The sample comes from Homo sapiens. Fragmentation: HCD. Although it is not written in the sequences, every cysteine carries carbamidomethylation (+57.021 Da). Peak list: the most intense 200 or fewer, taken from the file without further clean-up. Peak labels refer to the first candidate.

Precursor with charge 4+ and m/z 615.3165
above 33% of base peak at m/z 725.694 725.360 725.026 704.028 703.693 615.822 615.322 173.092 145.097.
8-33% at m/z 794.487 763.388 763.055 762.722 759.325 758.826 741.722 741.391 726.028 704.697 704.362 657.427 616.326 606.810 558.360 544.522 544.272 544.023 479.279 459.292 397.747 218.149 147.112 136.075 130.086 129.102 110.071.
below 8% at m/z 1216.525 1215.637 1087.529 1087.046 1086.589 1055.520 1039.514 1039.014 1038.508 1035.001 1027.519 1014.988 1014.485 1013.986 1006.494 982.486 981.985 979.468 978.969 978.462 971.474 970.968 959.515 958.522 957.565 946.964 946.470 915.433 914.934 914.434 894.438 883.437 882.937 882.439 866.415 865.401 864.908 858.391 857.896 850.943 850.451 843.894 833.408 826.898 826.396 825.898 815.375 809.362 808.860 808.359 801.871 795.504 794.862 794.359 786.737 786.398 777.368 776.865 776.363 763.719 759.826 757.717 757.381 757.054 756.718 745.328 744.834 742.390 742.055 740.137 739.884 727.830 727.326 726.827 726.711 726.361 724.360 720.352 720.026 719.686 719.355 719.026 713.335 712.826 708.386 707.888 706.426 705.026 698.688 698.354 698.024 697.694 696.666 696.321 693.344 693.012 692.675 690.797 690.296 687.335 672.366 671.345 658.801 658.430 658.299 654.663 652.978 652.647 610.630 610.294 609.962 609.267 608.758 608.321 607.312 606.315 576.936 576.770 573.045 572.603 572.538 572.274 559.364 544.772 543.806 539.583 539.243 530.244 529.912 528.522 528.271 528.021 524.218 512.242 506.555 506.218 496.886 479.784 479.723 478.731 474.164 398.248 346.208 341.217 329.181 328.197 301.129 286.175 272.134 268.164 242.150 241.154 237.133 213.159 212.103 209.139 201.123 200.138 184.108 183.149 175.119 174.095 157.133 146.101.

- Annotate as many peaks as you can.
  147.112	y1
218.149	y2
346.208	y3
459.292	y4
558.360	y5
657.427	y6
794.487	y7
397.747	y7^2
479.279	y8^2
1086.589	y9
1215.637	y10
672.366	y11^2
707.888	y12^2
850.451	y14^2
654.663	y16^3
1038.508	y17^2
692.675	y17^3
1087.046	y18^2
725.026	y18^3
544.023	y18^4
762.722	y19^3
786.398	y20^3
173.092	b2
286.175	b3
129.102	y1-18
130.086	y1-17
200.138	y2-18
201.123	y2-17
328.197	y3-18
329.181	y3-17
268.164	b3-18
145.097	a2
184.108	internal PN-28
209.139	internal HV-28
212.103	internal PN
213.159	internal VI
237.133	internal HV
242.150	internal IQ
272.134	internal DR
301.129	internal YH
341.217	internal VIQ
474.164	internal PNM(ox)D
110.071	imm H
136.075	imm Y
146.101	a2 isotope
174.095	b2 isotope
398.248	y7^2 isotope
479.784	y8^2 isotope
544.272	y18^4 isotope
544.522	y18^4 2nd isotope
544.772	y18^4 3rd isotope
559.364	y5 isotope
658.430	y6 isotope
693.012	y17^3 isotope
693.344	y17^3 2nd isotope
708.386	y12^2 isotope
725.360	y18^3 isotope
725.694	y18^3 2nd isotope
726.028	y18^3 3rd isotope
763.055	y19^3 isotope
763.388	y19^3 2nd isotope
763.719	y19^3 3rd isotope
786.737	y20^3 isotope
1039.014	y17^2 isotope
1039.514	y17^2 2nd isotope

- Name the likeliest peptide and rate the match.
  TALPNM(ox)DREAKEEYHVVIQAK - near certain, 99%